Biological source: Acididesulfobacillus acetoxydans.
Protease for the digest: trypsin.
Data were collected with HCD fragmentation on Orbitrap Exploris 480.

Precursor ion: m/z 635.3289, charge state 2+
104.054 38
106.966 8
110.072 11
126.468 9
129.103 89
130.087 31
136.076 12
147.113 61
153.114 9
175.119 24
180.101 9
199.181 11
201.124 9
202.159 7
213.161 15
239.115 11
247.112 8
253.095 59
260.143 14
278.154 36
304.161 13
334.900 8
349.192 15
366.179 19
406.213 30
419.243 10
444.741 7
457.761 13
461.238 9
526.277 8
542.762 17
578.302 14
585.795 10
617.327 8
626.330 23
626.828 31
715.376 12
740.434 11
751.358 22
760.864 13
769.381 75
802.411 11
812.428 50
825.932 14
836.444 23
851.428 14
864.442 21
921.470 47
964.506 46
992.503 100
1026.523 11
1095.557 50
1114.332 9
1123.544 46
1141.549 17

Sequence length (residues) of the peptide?
It contains 12 residues.

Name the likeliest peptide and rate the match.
{"VYRGMGSIGAMK": 0.99}

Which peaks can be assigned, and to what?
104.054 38 immonium M
106.966 8 none
110.072 11 none
126.468 9 none
129.103 89 y1-18
130.087 31 y1-17
136.076 12 immonium Y
147.113 61 y1
153.114 9 none
175.119 24 none
180.101 9 none
199.181 11 none
201.124 9 internal-SI
202.159 7 none
213.161 15 none
239.115 11 none
247.112 8 none
253.095 59 none
260.143 14 y2-18
278.154 36 y2
304.161 13 none
334.900 8 none
349.192 15 y3
366.179 19 none
406.213 30 y4
419.243 10 b3
444.741 7 none
457.761 13 none
461.238 9 b9^2
526.277 8 none
542.762 17 none
578.302 14 none
585.795 10 y11^2
617.327 8 none
626.330 23 precursor-18^2
626.828 31 precursor-18^2+i
715.376 12 none
740.434 11 none
751.358 22 b7
760.864 13 none
769.381 75 none
802.411 11 none
812.428 50 none
825.932 14 none
836.444 23 a8
851.428 14 none
864.442 21 b8
921.470 47 b9
964.506 46 a10
992.503 100 b10
1026.523 11 none
1095.557 50 none
1114.332 9 none
1123.544 46 b11
1141.549 17 none